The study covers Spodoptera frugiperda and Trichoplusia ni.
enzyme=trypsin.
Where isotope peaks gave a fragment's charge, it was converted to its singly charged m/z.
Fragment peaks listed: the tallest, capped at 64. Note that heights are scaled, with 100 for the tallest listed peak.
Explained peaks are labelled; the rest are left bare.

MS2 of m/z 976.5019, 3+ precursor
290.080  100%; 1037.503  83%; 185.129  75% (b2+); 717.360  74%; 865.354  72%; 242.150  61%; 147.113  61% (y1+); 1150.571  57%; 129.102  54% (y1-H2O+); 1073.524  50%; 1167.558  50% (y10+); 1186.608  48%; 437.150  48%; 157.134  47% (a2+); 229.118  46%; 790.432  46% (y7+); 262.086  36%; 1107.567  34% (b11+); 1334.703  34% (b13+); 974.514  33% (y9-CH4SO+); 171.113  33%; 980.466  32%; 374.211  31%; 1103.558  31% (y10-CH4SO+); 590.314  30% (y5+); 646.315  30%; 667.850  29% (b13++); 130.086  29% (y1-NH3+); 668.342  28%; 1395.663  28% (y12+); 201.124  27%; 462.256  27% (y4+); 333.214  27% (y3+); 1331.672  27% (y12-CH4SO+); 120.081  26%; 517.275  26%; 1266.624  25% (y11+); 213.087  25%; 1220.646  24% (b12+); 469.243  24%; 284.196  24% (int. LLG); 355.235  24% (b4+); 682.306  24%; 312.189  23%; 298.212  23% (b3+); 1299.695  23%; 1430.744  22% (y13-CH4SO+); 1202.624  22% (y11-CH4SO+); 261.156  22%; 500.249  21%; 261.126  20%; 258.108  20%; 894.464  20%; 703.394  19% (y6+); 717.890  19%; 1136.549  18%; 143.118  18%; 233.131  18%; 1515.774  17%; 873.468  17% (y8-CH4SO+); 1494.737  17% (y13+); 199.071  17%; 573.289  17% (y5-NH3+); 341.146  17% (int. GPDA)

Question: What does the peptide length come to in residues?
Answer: The peptide has 27 residues.

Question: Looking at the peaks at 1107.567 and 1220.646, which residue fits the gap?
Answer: Gap of 113.079 observed, consistent with residue mass 113.084 for leucine or isoleucine (L/I).

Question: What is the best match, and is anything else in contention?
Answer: {"ALLGPDAKPDELNVVEVETM[Oxidation]SLQESVK": "99%"}

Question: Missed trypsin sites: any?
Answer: No missed sites.

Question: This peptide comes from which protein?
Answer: Nucleoplasmin-like protein isoform X1 (LOC118270282, A0A2H1V5S2, Spodoptera frugiperda), residues 39 to 65.

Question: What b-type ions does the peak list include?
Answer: b2, b3, b4, b11, b12 and b13.

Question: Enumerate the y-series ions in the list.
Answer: y1, y3, y4, y5, y6, y7, y10, y11, y12 and y13.